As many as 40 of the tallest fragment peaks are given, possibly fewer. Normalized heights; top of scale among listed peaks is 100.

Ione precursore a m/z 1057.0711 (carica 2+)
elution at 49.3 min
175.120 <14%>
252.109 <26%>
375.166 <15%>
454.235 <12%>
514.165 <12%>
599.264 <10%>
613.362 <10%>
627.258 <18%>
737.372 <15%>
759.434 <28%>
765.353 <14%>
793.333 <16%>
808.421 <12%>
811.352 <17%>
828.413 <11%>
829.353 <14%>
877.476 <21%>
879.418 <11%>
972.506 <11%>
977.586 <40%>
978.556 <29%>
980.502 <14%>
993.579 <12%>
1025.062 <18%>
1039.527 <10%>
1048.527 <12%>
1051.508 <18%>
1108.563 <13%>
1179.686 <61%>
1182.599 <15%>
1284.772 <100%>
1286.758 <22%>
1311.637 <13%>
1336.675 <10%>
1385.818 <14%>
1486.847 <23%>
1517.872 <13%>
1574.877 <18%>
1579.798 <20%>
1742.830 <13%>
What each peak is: 175.12 y1 +R | 613.36 y5 | 977.59 y9 | 1284.77 y12 +PPL | 1385.82 y13 +T | 1486.85 y14 +T | 252.11 b2 +NH | 514.17 b4 +M[+15.9949]D | 627.26 b5 +I | 829.35 b7 +TT | 765.35 b7-CH4SO | 811.35 b7-H2O | 1579.80 b15-H2O | 599.26 a5 | 1025.06 precursor-CH4SO²⁺ | 1048.53 precursor-NH3²⁺
Leading candidate: NHM[+15.9949]DITTPPLPPVAPEVLR
Assignment confidence: very likely
Molecular formula: C94H153N25O28S
Theoretical neutral mass: 2112.1038 Da
Mass error: +11.3 ppm
Matched intensity: 47%
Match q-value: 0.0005
Organism: Homo sapiens
Neutral mass: 2112.128 Da

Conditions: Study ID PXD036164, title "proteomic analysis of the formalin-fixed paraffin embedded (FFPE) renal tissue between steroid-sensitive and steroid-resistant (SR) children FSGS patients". The sample material stems from Homo sapiens. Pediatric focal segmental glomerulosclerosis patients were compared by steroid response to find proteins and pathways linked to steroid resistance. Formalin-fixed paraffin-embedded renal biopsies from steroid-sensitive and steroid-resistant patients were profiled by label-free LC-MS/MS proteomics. The sample was digested using trypsin. Instrument and fragmentation method: Q Exactive HF, HCD.